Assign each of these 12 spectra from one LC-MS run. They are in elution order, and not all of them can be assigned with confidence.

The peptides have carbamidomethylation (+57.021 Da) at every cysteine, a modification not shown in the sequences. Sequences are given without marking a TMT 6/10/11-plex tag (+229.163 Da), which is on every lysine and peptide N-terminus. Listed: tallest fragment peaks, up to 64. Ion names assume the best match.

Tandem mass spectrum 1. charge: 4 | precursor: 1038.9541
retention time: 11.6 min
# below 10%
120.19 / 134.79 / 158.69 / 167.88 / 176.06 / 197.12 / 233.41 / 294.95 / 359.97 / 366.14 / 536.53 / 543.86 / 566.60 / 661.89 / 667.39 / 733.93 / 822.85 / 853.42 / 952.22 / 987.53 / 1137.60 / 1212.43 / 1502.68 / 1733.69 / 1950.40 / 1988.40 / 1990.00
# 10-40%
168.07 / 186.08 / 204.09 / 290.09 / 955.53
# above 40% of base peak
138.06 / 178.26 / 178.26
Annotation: none
Rank 1: no reliable match

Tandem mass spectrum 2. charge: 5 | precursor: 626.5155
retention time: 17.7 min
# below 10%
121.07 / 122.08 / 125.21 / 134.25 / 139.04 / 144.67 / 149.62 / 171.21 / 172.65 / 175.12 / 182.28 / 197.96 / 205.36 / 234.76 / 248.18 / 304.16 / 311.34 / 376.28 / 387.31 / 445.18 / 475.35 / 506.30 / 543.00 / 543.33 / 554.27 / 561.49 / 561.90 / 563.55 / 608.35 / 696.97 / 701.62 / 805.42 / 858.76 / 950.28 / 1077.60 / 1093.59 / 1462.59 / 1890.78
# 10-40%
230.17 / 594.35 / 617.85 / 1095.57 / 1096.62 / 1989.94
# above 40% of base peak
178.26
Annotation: none
Rank 1: unassigned

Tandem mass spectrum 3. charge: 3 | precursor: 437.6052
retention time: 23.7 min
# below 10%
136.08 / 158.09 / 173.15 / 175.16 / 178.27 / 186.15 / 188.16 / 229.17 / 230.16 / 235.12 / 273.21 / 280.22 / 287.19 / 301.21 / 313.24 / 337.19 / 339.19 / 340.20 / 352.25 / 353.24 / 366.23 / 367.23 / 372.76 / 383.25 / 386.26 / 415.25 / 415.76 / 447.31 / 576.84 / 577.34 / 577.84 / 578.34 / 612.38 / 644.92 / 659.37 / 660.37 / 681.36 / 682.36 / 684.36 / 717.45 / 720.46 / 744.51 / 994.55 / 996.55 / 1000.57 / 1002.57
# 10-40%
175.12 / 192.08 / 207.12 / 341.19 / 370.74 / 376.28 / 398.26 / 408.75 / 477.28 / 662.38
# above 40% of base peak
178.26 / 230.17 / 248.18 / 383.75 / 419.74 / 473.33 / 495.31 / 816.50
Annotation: none
Rank 1: unassigned

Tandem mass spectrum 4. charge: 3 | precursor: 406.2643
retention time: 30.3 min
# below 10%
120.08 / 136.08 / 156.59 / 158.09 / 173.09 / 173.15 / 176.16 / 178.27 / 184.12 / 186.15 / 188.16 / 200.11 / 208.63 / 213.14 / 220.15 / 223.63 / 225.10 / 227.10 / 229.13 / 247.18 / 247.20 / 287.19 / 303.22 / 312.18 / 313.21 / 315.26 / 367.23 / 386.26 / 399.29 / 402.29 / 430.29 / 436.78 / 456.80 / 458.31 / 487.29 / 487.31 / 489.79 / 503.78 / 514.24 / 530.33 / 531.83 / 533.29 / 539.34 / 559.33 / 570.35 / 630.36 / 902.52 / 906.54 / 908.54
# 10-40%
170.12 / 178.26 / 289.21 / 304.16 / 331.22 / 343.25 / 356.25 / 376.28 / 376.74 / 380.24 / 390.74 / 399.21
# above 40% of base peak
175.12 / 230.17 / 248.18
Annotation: 158.09: y1-NH3; 175.12: y1; 229.13: y2-NH3; 230.17: whole tag; 380.24: b3^2; 436.78: b4^2; 458.31: y4; 630.36: y6
Rank 1: KGDIVAR
Reliability: toss-up

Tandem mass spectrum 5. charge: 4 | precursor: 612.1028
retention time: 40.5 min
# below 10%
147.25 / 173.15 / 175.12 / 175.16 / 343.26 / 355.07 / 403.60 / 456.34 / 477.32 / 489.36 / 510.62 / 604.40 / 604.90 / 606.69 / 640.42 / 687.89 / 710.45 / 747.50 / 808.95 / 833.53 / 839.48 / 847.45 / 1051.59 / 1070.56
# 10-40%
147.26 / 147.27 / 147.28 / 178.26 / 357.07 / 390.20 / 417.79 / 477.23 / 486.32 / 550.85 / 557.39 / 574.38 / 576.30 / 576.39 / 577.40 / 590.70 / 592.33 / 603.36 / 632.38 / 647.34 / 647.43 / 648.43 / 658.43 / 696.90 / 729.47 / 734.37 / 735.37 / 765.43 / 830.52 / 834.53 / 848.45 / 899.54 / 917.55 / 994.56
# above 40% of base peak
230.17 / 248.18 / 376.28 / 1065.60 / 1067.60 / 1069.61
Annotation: none
Rank 1: none found
Part of the spectrum fits: CSVASIK [z=2] - 376.28: y1; 477.23: b2; 489.36: y2; 576.30: b3; 576.39: y3; 647.34: b4; 647.43: y4; 734.37: b5; 833.53: y6; 847.45: b6

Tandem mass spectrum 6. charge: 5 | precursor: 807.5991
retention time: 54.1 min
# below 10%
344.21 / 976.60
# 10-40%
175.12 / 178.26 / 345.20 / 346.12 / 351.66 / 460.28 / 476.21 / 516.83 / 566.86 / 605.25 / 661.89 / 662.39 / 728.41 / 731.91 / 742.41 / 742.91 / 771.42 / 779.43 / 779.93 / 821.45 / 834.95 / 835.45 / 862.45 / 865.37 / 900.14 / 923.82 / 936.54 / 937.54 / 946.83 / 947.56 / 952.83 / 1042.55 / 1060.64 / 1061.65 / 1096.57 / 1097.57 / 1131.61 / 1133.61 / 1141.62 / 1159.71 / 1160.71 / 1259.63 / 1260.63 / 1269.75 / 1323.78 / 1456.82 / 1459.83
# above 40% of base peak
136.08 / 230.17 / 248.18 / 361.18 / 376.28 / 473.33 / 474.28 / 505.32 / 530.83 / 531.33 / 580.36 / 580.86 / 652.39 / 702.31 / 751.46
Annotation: none
Rank 1: no peptide assigned
Part of the spectrum fits: KSSGEIVYCGQVFEK [z=3] - 376.28: y1; 505.32: y2; 652.39: y3; 751.46: y4; 936.54: y6; 947.56: b5; 1060.64: b6; 1096.57: y7; 1159.71: b7; 1259.63: y8

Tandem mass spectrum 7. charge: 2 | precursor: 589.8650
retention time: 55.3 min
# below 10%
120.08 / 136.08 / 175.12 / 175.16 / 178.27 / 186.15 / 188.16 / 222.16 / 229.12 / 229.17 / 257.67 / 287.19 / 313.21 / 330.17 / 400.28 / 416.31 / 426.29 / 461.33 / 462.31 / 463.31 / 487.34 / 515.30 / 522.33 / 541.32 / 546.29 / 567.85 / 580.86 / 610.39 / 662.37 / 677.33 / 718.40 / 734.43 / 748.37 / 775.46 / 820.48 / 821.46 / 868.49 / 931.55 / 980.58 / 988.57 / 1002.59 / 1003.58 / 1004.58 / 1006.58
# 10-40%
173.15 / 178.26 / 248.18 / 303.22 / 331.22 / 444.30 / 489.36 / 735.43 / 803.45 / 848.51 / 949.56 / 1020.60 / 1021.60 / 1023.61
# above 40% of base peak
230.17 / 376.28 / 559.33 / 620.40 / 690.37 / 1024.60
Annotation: none
Rank 1: none found

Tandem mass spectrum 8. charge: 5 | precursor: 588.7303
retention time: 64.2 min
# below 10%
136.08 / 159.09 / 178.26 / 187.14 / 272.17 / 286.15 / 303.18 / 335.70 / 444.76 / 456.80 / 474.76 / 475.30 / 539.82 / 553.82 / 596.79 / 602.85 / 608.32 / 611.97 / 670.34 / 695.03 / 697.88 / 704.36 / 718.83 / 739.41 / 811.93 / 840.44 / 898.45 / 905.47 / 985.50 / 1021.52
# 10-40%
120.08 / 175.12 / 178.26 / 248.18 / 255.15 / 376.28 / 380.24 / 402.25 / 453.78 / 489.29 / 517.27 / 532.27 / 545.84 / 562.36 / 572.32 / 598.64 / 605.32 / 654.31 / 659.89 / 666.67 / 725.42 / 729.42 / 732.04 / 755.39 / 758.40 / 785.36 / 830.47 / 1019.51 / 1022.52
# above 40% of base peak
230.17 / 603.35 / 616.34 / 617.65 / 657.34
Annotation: none
Rank 1: none found

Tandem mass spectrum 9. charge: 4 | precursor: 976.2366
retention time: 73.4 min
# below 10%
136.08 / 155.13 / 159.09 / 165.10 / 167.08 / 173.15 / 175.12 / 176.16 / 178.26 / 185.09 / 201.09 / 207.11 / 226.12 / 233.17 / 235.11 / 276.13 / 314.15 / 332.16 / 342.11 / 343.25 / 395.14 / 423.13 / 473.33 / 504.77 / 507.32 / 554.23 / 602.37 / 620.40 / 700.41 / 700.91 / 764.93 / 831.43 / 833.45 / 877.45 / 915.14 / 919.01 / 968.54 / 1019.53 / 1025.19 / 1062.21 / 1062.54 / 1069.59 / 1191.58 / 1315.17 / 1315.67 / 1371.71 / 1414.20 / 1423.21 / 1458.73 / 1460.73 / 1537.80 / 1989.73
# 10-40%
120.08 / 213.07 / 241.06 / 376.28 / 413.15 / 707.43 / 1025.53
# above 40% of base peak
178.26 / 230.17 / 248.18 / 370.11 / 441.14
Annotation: none
Rank 1: unidentified

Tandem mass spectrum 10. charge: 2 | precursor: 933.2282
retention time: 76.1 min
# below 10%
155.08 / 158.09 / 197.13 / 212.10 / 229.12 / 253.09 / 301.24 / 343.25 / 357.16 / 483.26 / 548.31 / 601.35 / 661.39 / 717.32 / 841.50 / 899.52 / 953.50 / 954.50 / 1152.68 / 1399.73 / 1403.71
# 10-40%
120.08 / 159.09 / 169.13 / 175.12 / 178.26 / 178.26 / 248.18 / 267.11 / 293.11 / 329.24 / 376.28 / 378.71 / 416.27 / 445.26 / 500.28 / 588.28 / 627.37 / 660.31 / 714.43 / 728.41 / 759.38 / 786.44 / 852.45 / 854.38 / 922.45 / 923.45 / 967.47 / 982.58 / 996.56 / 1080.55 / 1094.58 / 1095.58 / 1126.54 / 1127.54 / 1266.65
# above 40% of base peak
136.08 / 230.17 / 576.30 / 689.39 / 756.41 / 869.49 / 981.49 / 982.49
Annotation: none
Rank 1: not identified

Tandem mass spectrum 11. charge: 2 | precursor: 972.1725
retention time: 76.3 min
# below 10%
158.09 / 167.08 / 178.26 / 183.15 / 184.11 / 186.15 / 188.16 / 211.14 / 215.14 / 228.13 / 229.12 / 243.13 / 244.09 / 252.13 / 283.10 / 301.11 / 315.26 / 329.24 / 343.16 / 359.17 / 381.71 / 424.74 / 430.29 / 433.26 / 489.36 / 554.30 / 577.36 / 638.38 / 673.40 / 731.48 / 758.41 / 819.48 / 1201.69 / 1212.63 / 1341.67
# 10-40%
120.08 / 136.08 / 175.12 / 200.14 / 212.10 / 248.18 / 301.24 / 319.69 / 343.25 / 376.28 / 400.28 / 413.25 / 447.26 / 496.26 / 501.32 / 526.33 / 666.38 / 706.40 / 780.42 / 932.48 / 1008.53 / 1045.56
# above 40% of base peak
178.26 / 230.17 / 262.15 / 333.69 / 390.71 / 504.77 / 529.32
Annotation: none
Rank 1: no confident match

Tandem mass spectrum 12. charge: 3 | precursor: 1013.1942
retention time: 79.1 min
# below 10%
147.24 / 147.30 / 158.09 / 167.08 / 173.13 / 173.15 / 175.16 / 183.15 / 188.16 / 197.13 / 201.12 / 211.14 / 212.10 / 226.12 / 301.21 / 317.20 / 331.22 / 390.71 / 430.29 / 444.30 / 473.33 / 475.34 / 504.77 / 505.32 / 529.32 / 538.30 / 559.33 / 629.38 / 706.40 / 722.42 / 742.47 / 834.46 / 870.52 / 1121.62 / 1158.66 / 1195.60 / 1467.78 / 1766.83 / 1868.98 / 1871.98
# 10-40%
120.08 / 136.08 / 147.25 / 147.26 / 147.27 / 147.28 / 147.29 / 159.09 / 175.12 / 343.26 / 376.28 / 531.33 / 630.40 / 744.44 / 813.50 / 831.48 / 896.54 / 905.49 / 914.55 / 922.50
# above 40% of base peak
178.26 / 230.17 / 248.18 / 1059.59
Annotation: none
Rank 1: unassigned

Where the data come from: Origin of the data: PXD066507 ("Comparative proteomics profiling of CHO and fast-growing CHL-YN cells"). This one is from Cricetulus griseus. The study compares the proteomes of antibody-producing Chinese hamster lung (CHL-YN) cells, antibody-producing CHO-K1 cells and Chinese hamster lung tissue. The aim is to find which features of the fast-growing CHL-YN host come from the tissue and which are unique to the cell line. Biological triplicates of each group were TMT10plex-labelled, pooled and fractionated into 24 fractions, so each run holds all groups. Sample details: tmt channels: CHO-K1-IgG cells, CHL-YN-IgG cells, lung tissue (triplicates); fraction: 12. Proteolytic enzyme: trypsin. MS2 spectra: HCD, acquired on Orbitrap Fusion Lumos.